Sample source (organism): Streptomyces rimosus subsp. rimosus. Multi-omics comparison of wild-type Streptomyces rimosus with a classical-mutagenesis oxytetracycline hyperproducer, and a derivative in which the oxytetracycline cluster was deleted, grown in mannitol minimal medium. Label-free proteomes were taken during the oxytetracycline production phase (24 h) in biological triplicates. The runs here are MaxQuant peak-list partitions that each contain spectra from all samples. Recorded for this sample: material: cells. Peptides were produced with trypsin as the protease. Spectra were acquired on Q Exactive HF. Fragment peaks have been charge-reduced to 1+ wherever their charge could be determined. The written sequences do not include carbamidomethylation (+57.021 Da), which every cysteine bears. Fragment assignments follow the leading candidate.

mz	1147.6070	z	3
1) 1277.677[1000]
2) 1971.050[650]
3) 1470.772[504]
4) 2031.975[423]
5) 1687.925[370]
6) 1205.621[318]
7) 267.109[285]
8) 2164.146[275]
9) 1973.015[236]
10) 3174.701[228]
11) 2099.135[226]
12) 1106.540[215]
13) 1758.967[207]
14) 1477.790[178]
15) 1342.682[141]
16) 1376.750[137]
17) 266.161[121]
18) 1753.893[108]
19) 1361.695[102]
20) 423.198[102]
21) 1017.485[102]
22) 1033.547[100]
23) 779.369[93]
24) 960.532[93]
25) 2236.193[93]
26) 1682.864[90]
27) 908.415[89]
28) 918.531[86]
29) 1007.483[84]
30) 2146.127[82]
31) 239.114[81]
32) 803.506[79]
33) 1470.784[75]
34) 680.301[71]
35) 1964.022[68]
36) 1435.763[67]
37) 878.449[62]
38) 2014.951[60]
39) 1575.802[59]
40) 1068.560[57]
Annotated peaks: 803.506 y7, 918.531 y8, 1033.547 y9, 1277.677 y11, 1376.750 y12, 1477.790 y13, 1687.925 y15, 1758.967 y16, 1971.050 y18, 2099.135 y19, 2236.193 y20, 3174.701 y29, 267.109 b2, 423.198 b4, 680.301 b6, 779.369 b7, 908.415 b8, 1007.483 b9, 1106.540 b10, 1205.621 b11, 1342.682 b12, 1470.772 b13, 1682.864 b15, 1753.893 b16, 1964.022 b18, 2164.146 b20, 2146.127 b20-H2O, 239.114 a2, 266.161 int. HK
Candidate: HEGVQEVEVVVHKPDAPITVPFDDVTITITR
Confidence: firm
Mods: none
Formula: C154H246N40O49
Share of listed intensity explained: 82%
Species: Streptomyces rimosus
Measured neutral mass: 3439.799 Da
Order not fixed by the main ion series: H1-E2, G3-V4, Q5-E6, P14-D15, P17-I18, P21-F22, V25-R31